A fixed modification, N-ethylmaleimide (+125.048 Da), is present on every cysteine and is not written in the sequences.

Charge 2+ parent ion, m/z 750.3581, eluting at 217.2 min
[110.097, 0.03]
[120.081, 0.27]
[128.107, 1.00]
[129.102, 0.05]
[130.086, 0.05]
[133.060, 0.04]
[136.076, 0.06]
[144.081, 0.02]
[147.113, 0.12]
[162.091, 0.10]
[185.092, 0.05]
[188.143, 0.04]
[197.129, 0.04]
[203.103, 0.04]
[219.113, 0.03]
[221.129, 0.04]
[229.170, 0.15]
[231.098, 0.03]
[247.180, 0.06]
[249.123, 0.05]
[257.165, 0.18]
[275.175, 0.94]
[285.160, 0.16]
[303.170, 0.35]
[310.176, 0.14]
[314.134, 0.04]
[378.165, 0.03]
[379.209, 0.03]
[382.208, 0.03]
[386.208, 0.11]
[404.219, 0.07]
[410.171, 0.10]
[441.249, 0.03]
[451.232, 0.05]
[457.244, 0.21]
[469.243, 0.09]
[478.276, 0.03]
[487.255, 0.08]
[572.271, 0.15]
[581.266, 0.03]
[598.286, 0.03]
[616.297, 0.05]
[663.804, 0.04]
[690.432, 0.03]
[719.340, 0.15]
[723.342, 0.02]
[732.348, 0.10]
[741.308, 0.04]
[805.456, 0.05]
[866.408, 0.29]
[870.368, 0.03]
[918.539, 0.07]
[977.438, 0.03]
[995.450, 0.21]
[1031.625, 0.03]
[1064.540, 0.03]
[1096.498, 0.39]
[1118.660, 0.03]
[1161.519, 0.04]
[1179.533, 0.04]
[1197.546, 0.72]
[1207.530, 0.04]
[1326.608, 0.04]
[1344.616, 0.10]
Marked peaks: 147.113: y1, 310.176: y2, 457.244: y3, 572.271: y4, 719.340: y5, 866.408: y6, 995.450: y7, 1096.498: y8, 1197.546: y9, 1344.616: y10, 303.170: b2, 404.219: b3, 129.102: y1-H2O, 130.086: y1-NH3, 977.438: y7-H2O, 1179.533: y9-H2O, 1326.608: y10-H2O, 663.804: y10-H2O^2, 285.160: b2-H2O, 386.208: b3-H2O, 487.255: b4-H2O, 616.297: b5-H2O, 128.107: a1, 275.175: a2, 185.092: internal TT-H2O, 203.103: internal TT, 221.129: internal FT-CO, 231.098: internal TE, 249.123: internal FT, 378.165: internal TEF, 410.171: internal FFD, 120.081: Imm-F, 136.076: Imm-Y
Putative IDs:
1. (ac)-LFTTEFFDFYK (fair)

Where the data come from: Sample organism: Drosophila melanogaster. The sample was digested using trypsin. Acquired on Q Exactive Plus with HCD.